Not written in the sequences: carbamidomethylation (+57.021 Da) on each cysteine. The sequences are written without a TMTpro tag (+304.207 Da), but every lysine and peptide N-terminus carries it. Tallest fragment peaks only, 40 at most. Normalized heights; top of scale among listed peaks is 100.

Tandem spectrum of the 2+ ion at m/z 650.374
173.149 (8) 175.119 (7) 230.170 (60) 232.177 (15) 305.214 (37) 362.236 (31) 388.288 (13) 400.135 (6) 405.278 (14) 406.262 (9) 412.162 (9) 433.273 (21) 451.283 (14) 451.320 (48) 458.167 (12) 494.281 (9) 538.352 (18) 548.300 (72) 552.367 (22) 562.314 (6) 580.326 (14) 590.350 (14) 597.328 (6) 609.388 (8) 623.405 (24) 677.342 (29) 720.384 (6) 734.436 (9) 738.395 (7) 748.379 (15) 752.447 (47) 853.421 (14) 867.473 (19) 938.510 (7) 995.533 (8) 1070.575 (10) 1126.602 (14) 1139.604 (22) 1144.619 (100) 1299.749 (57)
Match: GAN(deam)EATK
Match confidence: 99%
Runners-up: nothing close
Modifications: deamidation on N3
Molecular formula: C43[13C]14H96N10[15N]4O19
Matched intensity: 47%
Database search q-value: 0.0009
Protein match: NHP2-like protein 1 (Snu13, Q9D0T1)
Observed mass: 1298.733 Da
Residues whose order the peaks leave open: none
Interpreted peaks:
173.149 (8)(?) 175.119 (7)(?) 230.170 (60)(?) 232.177 (15)(?) 305.214 (37)(cleaved tag) 362.236 (31)(b1) 388.288 (13)(?) 400.135 (6)(?) 405.278 (14)(a2) 406.262 (9)(?) 412.162 (9)(?) 433.273 (21)(b2) 451.283 (14)(?) 451.320 (48)(y1) 458.167 (12)(?) 494.281 (9)(?) 538.352 (18)(?) 548.300 (72)(b3) 552.367 (22)(y2) 562.314 (6)(?) 580.326 (14)(?) 590.350 (14)(?) 597.328 (6)(?) 609.388 (8)(?) 623.405 (24)(y3) 677.342 (29)(b4) 720.384 (6)(a5) 734.436 (9)(y4-H2O) 738.395 (7)(?) 748.379 (15)(b5) 752.447 (47)(y4) 853.421 (14)(?) 867.473 (19)(y5) 938.510 (7)(y6) 995.533 (8)(?) 1070.575 (10)(?) 1126.602 (14)(?) 1139.604 (22)(?) 1144.619 (100)(?) 1299.749 (57)(?)

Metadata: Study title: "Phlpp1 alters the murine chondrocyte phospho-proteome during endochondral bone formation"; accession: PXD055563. This one is from Mus musculus. Sample conditions: material: chondrocytes; extract: total protein (unenriched); fraction: 07. Proteolytic enzyme: trypsin. Spectrometer: Orbitrap Fusion Lumos.